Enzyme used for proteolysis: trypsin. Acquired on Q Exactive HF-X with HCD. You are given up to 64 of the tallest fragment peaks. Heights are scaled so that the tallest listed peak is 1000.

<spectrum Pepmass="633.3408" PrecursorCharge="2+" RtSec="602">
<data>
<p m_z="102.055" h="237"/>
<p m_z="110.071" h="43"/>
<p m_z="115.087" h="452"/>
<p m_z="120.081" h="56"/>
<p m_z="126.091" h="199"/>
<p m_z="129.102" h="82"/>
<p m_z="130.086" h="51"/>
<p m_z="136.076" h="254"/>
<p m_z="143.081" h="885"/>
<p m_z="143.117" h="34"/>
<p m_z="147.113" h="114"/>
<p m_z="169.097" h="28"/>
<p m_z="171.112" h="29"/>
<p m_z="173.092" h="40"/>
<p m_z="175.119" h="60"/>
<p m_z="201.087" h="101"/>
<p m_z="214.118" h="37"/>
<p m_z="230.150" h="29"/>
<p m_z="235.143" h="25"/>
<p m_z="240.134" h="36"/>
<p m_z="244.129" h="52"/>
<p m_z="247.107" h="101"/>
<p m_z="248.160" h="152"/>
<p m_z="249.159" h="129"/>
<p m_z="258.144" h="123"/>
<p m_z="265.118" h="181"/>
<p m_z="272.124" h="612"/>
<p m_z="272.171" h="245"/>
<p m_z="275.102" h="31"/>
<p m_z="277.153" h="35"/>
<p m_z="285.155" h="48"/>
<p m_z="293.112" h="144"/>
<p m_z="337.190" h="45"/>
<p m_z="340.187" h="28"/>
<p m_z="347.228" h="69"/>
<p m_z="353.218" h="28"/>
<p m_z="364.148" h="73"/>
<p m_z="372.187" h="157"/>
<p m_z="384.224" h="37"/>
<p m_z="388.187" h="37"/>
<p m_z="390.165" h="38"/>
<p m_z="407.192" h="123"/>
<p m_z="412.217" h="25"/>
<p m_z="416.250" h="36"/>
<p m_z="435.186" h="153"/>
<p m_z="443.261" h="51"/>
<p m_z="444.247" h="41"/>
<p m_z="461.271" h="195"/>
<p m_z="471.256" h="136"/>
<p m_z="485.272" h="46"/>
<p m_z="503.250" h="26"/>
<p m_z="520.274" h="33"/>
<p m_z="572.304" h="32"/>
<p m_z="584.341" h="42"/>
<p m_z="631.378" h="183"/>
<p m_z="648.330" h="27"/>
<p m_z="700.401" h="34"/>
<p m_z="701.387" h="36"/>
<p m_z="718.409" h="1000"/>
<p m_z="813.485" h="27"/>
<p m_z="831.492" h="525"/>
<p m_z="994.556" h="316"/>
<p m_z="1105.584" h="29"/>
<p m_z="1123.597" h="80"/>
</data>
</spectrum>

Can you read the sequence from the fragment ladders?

The precursor ion at m/z 633.3408 carries charge 2+, so its neutral mass is 1264.667 Da.

Take water plus a proton (19.018) as the start and read the y series from the C-terminus:
y1 147.113: +128.095 = K
y2 248.160: +101.047 = T
y3 347.228: +99.068 = V
y4 461.271: +114.043 = N
y ion 631.378: +170.107 = possibly A + V, or G + L/I (order not shown)
y ion 718.409: +87.031 = S
y ion 831.492: +113.083 = L/I
y ion 994.556: +163.064 = Y
y ion 1123.597: +129.041 = E
Spacing between the final y ion and MH+: 142.08 = maybe A + A

b series, N-terminal residue first, counted from a proton (1.007):
b2 143.081: +142.074 = maybe A + A
b3 272.124: +129.043 = E
b4 435.186: +163.062 = Y

From these steps alone: {142.074}EYLS{170.107}NVTK. L = Leu or Ile.

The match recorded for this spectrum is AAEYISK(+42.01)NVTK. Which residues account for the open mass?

- AA: calculated 142.074, observed 142.074
- K(+42.01): calculated 170.106, observed 170.107
Peptide mass: 1264.666 Da (calculated).

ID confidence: 99%
Peaks accounted for: 102.055 imm E, 115.087 a2, 126.091 imm K(ac)-NH3, 129.102 y1-H2O, 130.086 y1-NH3, 136.076 imm Y, 143.081 b2, 143.117 imm K(ac), 147.113 y1, 173.092 internal-AE-CO, 201.087 internal-AE, 214.118 internal-NV, 230.150 y2-H2O, 240.134 internal-SK(+42.01)-H2O, 244.129 a3, 248.160 y2, 249.159 internal-YI-CO, 258.144 internal-SK(+42.01), 265.118 internal-EY-CO, 272.124 b3, 275.102 internal-EY-H2O, 277.153 internal-YI, 285.155 internal-K(+42.01)N, 293.112 internal-EY, 347.228 y3, 364.148 internal-AEY, 372.187 internal-SK(+42.01)N, 384.224 internal-K(+42.01)NV, 407.192 a4, 416.250 y7++, 435.186 b4, 443.261 y4-H2O, 444.247 y4-NH3, 461.271 y4, 471.256 internal-SK(+42.01)NV, 485.272 internal-ISK(+42.01)N, 631.378 y5, 700.401 y6-H2O, 701.387 y6-NH3, 718.409 y6, 813.485 y7-H2O, 831.492 y7, 994.556 y8, 1105.584 y9-H2O, 1123.597 y9